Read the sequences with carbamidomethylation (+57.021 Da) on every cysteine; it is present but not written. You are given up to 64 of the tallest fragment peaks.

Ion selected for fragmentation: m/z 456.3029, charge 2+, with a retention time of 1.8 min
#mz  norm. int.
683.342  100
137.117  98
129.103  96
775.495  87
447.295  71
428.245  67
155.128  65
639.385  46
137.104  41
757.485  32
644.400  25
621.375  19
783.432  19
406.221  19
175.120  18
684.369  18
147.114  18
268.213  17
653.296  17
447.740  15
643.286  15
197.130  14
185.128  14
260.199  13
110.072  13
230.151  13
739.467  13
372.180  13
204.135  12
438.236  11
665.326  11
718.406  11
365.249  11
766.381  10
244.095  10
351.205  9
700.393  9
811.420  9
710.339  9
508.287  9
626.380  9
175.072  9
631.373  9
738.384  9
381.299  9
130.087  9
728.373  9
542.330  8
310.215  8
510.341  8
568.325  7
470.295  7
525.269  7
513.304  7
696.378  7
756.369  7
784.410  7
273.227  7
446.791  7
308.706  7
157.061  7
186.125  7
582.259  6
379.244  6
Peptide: K(+8.01)K(+8.01)EELLK(+8.01)
Reliability: low, 50%
Lower-ranked matches: K(+8.01)K(+8.01)EEIIK(+8.01) (low, 50%)
Leucine and isoleucine cannot be told apart here.
Measured neutral mass: 910.591 Da
Peak assignments for the first candidate:
y1 +K(+8.01)	155.128
y2 +L	268.213
y3 +L	381.299
y4 +E	510.341
y5 +E	639.385
y6 +K(+8.01)	775.495
b2 +K(+8.01)K(+8.01)	273.227
b5 +EEL	644.400
b6 +L	757.485
b6^2+	379.244
y1-H2O	137.117
y5-H2O	621.375
b4-H2O	513.304
b6-H2O	739.467
int(EEL)	372.180
int(K(+8.01)EEL)	508.287

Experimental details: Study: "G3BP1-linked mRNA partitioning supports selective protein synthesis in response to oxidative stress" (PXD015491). Taxonomy: Homo sapiens. Enzyme used for proteolysis: trypsin. Which instrument and fragmentation? Orbitrap Fusion Lumos and HCD.